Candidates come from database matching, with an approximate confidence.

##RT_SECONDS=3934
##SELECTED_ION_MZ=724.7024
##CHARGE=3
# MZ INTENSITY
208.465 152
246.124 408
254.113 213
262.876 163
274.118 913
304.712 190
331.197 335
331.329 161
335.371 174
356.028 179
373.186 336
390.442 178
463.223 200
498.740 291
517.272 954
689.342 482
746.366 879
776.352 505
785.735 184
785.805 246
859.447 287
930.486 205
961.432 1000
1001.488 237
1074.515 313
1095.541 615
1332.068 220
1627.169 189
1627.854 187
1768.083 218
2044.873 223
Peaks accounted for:
| m/z | ion |
|---|---|
| 331.20 | y3 |
| 689.34 | y7 |
| 746.37 | y8 |
| 859.45 | y9 |
| 930.49 | y10 |
| 1001.49 | y20^2+ |
| 1095.54 | b11 |
Putative peptide: VAVEERDPAGAFALGPSSSPSK (prob. 0.90)
Error: -0.2 ppm
Explained intensity: 28%
Protein match: GTPase-activating protein and VPS9 domain-containing protein 1 (GAPVD1, A0A671UMW0)
Protein positions: 947-968
Measured neutral mass: 2171.085 Da

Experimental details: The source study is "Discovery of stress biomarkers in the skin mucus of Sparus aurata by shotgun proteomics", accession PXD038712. The sample is from Sparus aurata. Digest: trypsin. The data come from Q Exactive.